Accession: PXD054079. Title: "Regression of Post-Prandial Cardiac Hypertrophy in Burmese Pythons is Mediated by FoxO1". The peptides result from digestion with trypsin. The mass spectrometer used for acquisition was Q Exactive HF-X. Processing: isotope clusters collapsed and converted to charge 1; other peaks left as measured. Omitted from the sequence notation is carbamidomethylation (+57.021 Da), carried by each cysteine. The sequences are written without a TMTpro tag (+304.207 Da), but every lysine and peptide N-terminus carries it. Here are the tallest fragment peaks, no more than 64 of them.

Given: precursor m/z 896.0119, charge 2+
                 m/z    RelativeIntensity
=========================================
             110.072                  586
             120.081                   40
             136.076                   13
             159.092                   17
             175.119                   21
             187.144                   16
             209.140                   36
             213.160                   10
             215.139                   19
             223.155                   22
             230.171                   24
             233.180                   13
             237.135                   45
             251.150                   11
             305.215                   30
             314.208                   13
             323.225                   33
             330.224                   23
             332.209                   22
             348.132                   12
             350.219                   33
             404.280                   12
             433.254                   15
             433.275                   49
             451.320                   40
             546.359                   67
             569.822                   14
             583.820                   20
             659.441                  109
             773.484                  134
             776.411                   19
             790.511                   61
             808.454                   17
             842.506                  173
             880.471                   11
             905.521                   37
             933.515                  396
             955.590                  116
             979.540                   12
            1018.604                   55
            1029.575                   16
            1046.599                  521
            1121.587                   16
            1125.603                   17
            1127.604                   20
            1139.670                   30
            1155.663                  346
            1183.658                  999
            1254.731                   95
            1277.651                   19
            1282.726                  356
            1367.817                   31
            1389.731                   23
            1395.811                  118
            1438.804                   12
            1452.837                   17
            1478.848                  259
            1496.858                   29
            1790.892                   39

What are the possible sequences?
QLLNCLHVITLY
Assignment confidence: very strong, 99%

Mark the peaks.
110.072 = imm H; 136.076 = imm Y; 187.144 = internal IT-CO; 209.140 = internal HV-CO; 213.160 = internal VI; 215.139 = internal IT; 223.155 = internal LH-CO; 237.135 = internal HV; 251.150 = internal LH; 305.215 = tag ion; 314.208 = internal VIT; 350.219 = internal LHV; 433.275 = b(1); 546.359 = b(2); 583.820 = b(7)-NH3^2; 659.441 = b(3); 773.484 = b(4); 905.521 = a(5); 933.515 = b(5); 1018.604 = a(6); 1029.575 = b(6)-NH3; 1046.599 = b(6); 1155.663 = a(7); 1183.658 = b(7); 1254.731 = a(8); 1282.726 = b(8); 1367.817 = a(9); 1395.811 = b(9); 1478.848 = b(10)-H2O; 1496.858 = b(10)

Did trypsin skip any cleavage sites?
Missed cleavages: none.

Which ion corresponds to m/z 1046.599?
m/z 1046.599 is identified as b(6), representing the first 6 residues (QLLNCL), charge 1+.